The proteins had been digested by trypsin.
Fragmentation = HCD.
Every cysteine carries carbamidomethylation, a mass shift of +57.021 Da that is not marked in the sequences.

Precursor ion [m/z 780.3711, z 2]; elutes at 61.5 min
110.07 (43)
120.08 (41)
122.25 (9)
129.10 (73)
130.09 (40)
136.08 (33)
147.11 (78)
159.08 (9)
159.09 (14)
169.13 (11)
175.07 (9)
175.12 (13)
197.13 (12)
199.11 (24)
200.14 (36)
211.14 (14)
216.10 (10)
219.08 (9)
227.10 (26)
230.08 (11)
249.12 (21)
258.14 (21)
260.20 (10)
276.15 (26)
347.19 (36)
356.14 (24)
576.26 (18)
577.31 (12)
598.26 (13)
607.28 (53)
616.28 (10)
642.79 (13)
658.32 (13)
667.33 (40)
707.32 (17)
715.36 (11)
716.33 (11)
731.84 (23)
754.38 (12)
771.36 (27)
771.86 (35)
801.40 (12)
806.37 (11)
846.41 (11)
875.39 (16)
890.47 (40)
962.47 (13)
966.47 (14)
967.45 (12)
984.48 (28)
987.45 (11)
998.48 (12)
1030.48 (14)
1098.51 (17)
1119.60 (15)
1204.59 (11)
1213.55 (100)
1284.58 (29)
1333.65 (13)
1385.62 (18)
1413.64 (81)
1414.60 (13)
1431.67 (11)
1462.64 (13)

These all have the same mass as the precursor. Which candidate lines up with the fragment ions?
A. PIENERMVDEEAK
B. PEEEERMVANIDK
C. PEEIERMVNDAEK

Answer: C (PEEIERMVNDAEK). Compare the matched b and y ions: 8 for A, 9 for B and 22 for C.

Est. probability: 99%
Assignments:
129.10	y1-H2O
130.09	y1-NH3
147.11	y1
199.11	a2
227.10	b2
258.14	y2-H2O
276.15	y2
347.19	y3
356.14	b3
576.26	y5
598.26	b5
607.28	b10++
642.79	b11++
658.32	y11-H2O++
667.33	y11++
707.32	b12++
731.84	y12++
754.38	b6
771.36	precursor-H2O++
771.86	precursor-NH3++
806.37	y7
962.47	y8
966.47	b8-H2O
967.45	b8-NH3
984.48	b8
1098.51	b9
1204.59	y10
1213.55	b10
1284.58	b11
1333.65	y11
1413.64	b12